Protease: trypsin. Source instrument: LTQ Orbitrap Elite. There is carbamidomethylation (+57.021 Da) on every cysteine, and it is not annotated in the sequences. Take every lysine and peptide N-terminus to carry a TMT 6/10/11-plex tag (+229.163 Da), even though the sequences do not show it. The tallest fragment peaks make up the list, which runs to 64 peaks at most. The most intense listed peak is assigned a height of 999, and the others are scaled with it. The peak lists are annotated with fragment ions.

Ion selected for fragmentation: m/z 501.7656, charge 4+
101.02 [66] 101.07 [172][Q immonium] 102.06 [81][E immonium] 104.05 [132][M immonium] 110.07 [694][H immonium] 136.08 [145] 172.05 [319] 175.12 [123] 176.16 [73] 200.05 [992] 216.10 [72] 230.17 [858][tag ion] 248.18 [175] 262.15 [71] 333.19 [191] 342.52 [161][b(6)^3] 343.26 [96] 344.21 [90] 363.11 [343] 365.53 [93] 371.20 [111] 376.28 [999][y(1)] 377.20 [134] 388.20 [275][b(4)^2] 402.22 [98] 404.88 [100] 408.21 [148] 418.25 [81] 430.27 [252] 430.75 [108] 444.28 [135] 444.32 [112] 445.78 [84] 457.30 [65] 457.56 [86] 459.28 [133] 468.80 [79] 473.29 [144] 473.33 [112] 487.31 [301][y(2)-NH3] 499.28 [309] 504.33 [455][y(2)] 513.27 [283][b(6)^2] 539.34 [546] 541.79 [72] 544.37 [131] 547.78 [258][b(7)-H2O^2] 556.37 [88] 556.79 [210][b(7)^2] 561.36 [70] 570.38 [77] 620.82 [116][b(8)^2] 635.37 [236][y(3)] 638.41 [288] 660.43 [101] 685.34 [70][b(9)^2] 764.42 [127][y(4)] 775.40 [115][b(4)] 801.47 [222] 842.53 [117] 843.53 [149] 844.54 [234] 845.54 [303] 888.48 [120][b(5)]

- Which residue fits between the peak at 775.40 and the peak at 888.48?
  The interval measures 113.08 and matches leucine or isoleucine (L/I), residue mass 113.08.

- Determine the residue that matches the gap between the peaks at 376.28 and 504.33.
  The distance between the peaks is 128.05, which fits the residue mass of glutamine (Q), 128.06.

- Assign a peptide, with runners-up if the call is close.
  RMEELHSQEMQK
Match probability: 99%

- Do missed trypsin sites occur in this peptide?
  Yes: after R1 (1 in all).